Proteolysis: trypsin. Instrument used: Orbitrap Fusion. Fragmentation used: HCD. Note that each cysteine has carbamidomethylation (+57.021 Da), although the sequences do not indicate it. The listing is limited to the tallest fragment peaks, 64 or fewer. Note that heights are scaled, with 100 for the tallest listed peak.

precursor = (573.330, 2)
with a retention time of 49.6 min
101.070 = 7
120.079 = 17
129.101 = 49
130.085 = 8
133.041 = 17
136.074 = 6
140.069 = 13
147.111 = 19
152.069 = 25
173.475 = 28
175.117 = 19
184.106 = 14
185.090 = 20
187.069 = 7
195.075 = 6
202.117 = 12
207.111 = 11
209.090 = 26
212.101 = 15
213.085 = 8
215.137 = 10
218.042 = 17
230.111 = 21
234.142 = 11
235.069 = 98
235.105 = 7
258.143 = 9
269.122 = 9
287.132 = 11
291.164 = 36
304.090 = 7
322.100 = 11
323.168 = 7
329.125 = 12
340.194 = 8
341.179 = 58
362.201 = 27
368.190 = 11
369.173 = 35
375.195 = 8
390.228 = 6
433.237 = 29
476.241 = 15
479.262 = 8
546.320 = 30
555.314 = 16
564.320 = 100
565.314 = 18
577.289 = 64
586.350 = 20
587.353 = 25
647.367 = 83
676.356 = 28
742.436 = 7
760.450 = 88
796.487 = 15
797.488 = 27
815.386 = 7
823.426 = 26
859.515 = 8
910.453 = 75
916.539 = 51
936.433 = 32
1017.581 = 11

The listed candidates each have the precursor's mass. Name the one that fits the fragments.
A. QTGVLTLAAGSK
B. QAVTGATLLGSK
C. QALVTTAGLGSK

A fits best. Number of matched b and y ions: 13 for A, 4 for B and 4 for C.

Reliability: high, 99%
Explained peaks: 101.070 [a1], 129.101 [y1-H2O], 130.085 [y1-NH3], 147.111 [y1], 202.117 [a2], 212.101 [b2-H2O], 213.085 [b2-NH3], 215.137 [int LT], 230.111 [b2], 234.142 [y2], 258.143 [int TGV], 269.122 [b3-H2O], 287.132 [b3], 291.164 [y3], 362.201 [y4], 368.190 [b4-H2O], 369.173 [b4-NH3], 433.237 [y5], 546.320 [y6], 564.320 [p-H2O^2], 647.367 [y7], 742.436 [y8-H2O], 760.450 [y8], 859.515 [y9], 916.539 [y10], 1017.581 [y11]